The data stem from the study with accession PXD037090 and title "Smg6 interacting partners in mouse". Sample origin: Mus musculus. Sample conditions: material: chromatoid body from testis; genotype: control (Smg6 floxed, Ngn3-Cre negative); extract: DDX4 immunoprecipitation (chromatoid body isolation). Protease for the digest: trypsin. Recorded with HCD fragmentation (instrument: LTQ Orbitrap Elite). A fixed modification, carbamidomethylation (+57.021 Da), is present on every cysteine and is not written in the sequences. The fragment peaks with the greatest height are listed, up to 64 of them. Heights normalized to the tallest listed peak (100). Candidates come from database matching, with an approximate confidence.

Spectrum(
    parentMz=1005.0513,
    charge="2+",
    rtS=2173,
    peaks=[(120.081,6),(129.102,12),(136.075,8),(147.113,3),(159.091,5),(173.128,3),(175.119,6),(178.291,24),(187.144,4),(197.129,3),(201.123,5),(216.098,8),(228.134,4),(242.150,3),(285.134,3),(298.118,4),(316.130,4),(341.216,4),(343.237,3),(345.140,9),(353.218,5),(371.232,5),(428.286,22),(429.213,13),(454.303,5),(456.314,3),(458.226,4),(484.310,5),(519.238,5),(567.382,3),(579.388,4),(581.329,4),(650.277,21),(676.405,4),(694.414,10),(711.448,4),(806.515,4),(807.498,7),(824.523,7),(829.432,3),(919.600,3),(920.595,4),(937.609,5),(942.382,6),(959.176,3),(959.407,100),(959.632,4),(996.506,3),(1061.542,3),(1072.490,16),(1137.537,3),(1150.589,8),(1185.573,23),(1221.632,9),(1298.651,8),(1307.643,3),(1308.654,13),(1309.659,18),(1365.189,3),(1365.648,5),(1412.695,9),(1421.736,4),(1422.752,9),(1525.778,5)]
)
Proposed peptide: LGSILLNILIPPDMPCSR
Probability: 99%
Modifications: only the fixed ones
Calculated mass: 2008.0849 Da
Precursor mass error: +1.5 ppm
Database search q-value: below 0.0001
Measured neutral mass: 2008.088 Da
Peaks accounted for: 173.128 (int. SI-CO); 175.119 (y1); 201.123 (int. SI); 228.134 (int. LN); 341.216 (int. LLN); 353.218 (b4-H2O); 371.232 (b4); 454.303 (int. ILLN); 456.314 (a5); 484.310 (b5); 519.238 (y4); 579.388 (b6-H2O); 650.277 (y5); 694.414 (b7-NH3); 711.448 (b7); 806.515 (b8-H2O); 807.498 (b8-NH3); 824.523 (b8); 919.600 (b9-H2O); 920.595 (b9-NH3); 937.609 (b9); 942.382 (y8-NH3); 959.407 (y8); 1072.490 (y9); 1185.573 (y10); 1298.651 (y11); 1412.695 (y12); 1525.778 (y13)